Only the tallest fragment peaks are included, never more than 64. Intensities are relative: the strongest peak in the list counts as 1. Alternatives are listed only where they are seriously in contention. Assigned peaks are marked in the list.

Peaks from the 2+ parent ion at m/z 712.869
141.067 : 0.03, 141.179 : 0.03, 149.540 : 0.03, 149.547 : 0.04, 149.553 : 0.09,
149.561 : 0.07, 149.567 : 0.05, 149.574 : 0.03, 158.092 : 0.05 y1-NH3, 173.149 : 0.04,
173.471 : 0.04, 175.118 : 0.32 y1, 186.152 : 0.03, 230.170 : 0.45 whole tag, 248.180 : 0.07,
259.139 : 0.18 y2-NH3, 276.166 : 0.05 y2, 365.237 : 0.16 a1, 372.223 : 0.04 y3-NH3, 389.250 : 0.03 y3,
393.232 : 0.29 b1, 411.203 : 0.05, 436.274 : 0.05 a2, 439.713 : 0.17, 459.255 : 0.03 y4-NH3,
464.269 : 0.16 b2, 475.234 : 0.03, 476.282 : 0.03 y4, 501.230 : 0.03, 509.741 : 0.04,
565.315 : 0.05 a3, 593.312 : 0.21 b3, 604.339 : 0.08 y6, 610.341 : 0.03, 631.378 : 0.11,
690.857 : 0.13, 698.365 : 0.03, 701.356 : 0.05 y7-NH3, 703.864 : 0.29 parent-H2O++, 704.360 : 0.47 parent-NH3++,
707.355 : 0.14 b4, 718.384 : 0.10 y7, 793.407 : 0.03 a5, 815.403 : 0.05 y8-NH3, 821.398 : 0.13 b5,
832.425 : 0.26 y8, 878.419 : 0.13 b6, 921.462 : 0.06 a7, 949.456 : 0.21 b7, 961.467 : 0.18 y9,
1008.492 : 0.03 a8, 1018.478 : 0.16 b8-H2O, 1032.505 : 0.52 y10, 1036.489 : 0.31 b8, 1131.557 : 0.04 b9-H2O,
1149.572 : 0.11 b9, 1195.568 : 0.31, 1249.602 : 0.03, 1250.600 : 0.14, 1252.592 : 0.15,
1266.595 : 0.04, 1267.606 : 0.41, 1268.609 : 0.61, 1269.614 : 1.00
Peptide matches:
- (tmt)-YAENNGASITR, probability 0.99
Modified residues: a TMT 6/10/11-plex tag on the N-terminus
Chemical formula: C57[13C]4H98N17[15N]O21
Intensity explained: 59%
Bonds covered: 10 of 10
Protein match: Large ribosomal subunit protein uL3 (CTHT_0004490, G0RXW1)
Position in protein: 137-147
Order not shown by the fragments: none

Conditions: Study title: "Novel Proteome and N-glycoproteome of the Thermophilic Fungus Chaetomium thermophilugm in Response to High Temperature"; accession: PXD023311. The sample is from Thermochaetoides thermophila. Sample conditions: strain: CGMCC 3.17990; material: mycelium; medium: CCM medium; time: 3 days growth; temperature: 30, 50 and 55 °C mixed in one TMT set; fraction: 14. Enzyme used for proteolysis: trypsin. Instrument = Q Exactive Plus; fragmentation = HCD.